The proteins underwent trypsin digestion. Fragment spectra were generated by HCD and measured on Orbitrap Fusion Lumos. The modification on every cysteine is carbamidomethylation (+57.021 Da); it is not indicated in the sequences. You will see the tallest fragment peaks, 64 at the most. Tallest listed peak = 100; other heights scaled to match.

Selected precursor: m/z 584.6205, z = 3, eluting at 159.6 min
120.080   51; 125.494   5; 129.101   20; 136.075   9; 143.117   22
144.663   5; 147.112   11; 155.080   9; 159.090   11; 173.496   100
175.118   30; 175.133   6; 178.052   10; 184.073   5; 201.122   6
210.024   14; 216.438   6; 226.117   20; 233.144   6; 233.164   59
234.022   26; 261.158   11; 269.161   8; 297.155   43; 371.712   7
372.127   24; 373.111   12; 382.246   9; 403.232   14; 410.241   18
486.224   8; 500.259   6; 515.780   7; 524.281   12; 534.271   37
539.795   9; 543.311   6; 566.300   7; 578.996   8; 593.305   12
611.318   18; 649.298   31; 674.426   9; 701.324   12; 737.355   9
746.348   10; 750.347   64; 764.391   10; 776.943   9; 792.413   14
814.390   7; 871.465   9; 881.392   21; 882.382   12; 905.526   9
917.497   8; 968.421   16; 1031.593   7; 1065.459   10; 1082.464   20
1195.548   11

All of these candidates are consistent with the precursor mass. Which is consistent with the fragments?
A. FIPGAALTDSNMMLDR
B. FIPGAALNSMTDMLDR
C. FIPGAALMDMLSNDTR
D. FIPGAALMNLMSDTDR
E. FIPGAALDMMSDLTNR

Candidate B. In terms of matched b and y ions, the counts are 7 for A, 12 for B, 5 for C, 5 for D and 5 for E.

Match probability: 99%
Peak labels: 175.118 (y(1) +R) | 403.232 (y(3) +LD) | 534.271 (y(4) +M) | 649.298 (y(5) +D) | 750.347 (y(6) +T) | 881.392 (y(7) +M) | 968.421 (y(8) +S) | 1082.464 (y(9) +N) | 1195.548 (y(10) +L) | 746.348 (y(14) 2+) | 261.158 (b(2) +FI) | 871.465 (b(9)) | 737.355 (y(14)-H2O 2+) | 233.164 (a(2)) | 226.117 (int. PGA) | 297.155 (int. PGAA) | 410.241 (int. PGAAL) | 524.281 (int. PGAALN) | 120.080 (immonium F)